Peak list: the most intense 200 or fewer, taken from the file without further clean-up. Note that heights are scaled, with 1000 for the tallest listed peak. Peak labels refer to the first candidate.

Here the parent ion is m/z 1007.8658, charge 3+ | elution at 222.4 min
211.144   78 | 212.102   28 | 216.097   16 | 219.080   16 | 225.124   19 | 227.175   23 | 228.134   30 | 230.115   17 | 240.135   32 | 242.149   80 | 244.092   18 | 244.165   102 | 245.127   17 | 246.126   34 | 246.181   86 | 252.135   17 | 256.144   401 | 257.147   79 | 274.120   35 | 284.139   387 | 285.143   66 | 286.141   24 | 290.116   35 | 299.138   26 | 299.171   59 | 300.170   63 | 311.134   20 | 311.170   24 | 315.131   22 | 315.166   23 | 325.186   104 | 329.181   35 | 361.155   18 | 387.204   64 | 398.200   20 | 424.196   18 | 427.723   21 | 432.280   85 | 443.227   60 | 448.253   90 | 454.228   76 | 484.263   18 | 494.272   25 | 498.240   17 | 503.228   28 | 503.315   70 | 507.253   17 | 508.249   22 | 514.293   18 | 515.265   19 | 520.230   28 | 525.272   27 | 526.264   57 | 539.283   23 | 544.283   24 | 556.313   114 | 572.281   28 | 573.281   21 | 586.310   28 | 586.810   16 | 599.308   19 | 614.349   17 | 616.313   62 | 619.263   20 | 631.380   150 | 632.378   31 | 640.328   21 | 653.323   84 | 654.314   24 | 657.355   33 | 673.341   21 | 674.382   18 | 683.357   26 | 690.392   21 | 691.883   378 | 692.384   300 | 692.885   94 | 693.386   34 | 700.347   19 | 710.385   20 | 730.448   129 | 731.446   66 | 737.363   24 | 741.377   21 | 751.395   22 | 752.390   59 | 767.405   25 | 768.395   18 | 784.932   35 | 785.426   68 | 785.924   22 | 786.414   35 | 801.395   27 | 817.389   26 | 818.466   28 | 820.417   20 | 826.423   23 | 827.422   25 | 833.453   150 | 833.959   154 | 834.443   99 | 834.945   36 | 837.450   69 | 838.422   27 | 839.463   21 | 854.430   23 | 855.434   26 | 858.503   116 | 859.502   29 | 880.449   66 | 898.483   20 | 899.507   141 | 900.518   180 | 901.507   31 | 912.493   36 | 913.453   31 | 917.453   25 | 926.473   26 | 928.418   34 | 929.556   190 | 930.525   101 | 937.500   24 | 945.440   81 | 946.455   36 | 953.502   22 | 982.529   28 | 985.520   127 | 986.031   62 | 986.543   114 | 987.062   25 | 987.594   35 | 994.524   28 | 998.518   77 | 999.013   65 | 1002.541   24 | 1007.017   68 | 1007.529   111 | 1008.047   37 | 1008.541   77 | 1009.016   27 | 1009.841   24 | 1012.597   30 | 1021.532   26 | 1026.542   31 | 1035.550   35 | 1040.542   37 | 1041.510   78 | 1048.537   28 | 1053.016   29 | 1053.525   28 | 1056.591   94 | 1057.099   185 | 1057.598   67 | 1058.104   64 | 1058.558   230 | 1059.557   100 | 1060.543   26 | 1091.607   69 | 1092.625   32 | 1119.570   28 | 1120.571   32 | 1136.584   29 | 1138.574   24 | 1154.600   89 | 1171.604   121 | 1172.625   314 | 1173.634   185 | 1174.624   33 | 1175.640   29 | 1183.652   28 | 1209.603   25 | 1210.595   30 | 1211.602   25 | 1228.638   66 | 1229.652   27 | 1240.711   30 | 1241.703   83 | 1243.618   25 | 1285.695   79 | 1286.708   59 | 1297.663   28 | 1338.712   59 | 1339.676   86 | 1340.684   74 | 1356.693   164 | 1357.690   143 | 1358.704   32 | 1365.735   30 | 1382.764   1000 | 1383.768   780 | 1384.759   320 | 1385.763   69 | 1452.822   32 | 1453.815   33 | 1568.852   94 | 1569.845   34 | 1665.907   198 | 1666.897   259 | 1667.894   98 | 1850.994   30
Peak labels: 211.144 = PL internal; 212.102 = TQ-H2O internal; 216.097 = QS internal; 225.124 = b2-NH3; 227.175 = LL internal; 228.134 = NI internal; 230.115 = TQ internal; 242.149 = b2; 244.092 = NE internal; 246.126 = C(cam)L-CO internal; 246.181 = y2; 256.144 = PW-CO internal; 257.147 = PW-CO internal 13C; 274.120 = C(cam)L internal; 284.139 = PW internal; 285.143 = PW internal 13C; 299.171 = LGQ internal; 311.170 = b3-H2O; 315.131 = NEA internal; 315.166 = SNI internal; 325.186 = PLN internal; 329.181 = b3; 387.204 = C(cam)LL internal; 432.280 = y4; 443.227 = b4; 454.228 = PLNE internal; 503.228 = ITQC(cam) internal; 503.315 = y5; 515.265 = QC(cam)LL internal; 539.283 = b5-NH3; 556.313 = b5; 614.349 = y6-NH3; 631.380 = y6; 632.378 = y6 13C; 640.328 = b6-NH3; 653.323 = PLNEAQ internal; 657.355 = b6; 691.883 = y13++; 692.384 = y13++ 13C; 692.885 = y13++ 13C2; 693.386 = y13++ 13C3; 730.448 = y7; 731.446 = y7 13C; 737.363 = PWPLNE internal; 767.405 = b7-H2O; 768.395 = b7-NH3; 784.932 = y14++; 785.426 = b7; 833.453 = y15++; 833.959 = y15++ 13C; 858.503 = y8; 859.502 = y8 13C; 917.453 = a8; 928.418 = b8-NH3; 929.556 = y9; 945.440 = b8; 982.529 = y18++; 1041.510 = b9-NH3; 1154.600 = b10-NH3; 1171.604 = b10; 1172.625 = y11; 1173.634 = y11 13C; 1228.638 = b11; 1229.652 = b11 13C; 1285.695 = y12; 1286.708 = y12 13C; 1338.712 = y24-NH3++; 1339.676 = b12-NH3; 1340.684 = b12-NH3 13C; 1356.693 = b12; 1357.690 = b12 13C; 1358.704 = b12 13C2; 1365.735 = y13-NH3; 1382.764 = y13; 1383.768 = y13 13C; 1568.852 = y14; 1569.845 = y14 13C; 1665.907 = y15; 1666.897 = y15 13C; 1667.894 = y15 13C2; 1850.994 = y17
Proposed peptide: LQSNITQC(cam)LLGQPWPLNEAQVQASVVK (prob. 99%)
Modified residues: carbamidomethylation on C8 | Theoretical neutral mass: 3020.5753 Da | Share of listed intensity explained: 62% | Bonds covered: 22 of 26 | Protein: Treacle protein (TCOF1, Q13428) | Taxon: Homo sapiens

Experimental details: The sample was obtained from Homo sapiens. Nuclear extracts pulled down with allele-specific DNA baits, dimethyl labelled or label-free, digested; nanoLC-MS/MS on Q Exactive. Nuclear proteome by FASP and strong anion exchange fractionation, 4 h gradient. Experimental condition: strain: LoVo. MS/MS fragmentation: HCD.